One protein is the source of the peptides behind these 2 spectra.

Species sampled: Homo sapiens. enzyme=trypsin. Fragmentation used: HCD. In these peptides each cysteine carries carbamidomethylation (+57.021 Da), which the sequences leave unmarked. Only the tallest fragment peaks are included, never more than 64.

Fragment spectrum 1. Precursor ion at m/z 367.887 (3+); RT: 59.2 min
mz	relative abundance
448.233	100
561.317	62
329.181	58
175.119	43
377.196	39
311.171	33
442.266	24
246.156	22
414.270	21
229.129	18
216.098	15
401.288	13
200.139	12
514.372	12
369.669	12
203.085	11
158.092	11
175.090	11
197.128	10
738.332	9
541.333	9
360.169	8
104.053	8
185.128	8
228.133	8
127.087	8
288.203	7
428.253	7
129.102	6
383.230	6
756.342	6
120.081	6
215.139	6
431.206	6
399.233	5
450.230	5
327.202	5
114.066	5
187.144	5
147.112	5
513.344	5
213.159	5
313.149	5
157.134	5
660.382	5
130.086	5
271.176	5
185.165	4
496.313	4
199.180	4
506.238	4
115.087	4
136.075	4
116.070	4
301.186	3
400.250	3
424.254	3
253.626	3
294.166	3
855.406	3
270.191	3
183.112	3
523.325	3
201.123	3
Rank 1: LTNLVIAMAR
Conf.: 99%
Alternative assignments: none close
Explained peaks:
y1: 175.119
y2: 246.156
y3: 377.196
y4: 448.233
y5: 561.317
y6: 660.382
b2: 215.139
b3: 329.181
b4: 442.266
b5: 541.333
y1-NH3: 158.092
y2-NH3: 229.129
y3-NH3: 360.169
y4-NH3: 431.206
b2-H2O: 197.128
b3-H2O: 311.171
b4-H2O: 424.254
b5-H2O: 523.325
a2: 187.144
a3: 301.186
a4: 414.270
IA-CO internal: 157.134
AM-CO internal: 175.090
IA internal: 185.128
LV-CO internal: 185.165
NL-CO internal: 200.139
AM internal: 203.085
LV internal: 213.159
TN internal: 216.098
NL internal: 228.133
NLV internal: 327.202
M immonium: 104.053

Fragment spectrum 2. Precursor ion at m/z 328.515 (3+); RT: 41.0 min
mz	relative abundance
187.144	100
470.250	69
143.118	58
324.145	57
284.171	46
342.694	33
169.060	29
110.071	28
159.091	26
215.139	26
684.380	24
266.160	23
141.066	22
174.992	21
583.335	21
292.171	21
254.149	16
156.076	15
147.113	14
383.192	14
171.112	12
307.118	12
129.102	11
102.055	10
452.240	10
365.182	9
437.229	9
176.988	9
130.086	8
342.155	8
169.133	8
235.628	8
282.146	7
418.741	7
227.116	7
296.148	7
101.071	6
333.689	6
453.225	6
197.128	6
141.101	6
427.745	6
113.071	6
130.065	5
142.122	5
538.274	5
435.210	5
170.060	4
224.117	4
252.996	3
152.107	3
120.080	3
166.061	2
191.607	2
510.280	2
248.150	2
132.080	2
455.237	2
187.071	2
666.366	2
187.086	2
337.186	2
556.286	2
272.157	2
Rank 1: EGLTLWHK
Conf.: 99%
Alternative assignments: none close
Explained peaks:
y1: 147.113
y2: 284.171
y3: 470.250
y3^2: 235.628
y4: 583.335
y4^2: 292.171
y5: 684.380
y5^2: 342.694
y7^2: 427.745
b2: 187.071
y1-H2O: 129.102
y1-NH3: 130.086
y2-H2O: 266.160
y3-H2O: 452.240
y3-NH3: 453.225
y3-NH3^2: 227.116
y5-H2O: 666.366
y5-H2O^2: 333.689
y7-H2O^2: 418.741
b2-H2O: 169.060
b3-H2O: 282.146
b4-H2O: 383.192
a1: 102.055
a3: 272.157
GL-CO internal: 143.118
GL internal: 171.112
LT-CO internal: 187.144
LT-H2O internal: 197.128
LT internal: 215.139
WH-CO internal: 296.148
WH internal: 324.145
LWH internal: 437.229
TLWH internal: 538.274
H immonium: 110.071
W immonium: 159.091

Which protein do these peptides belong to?
A-kinase anchor protein 3 (AKAP3, O75969).

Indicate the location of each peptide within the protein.
LTNLVIAMAR (131-140), EGLTLWHK (456-463).

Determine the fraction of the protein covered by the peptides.
18 out of 853 residues (2%).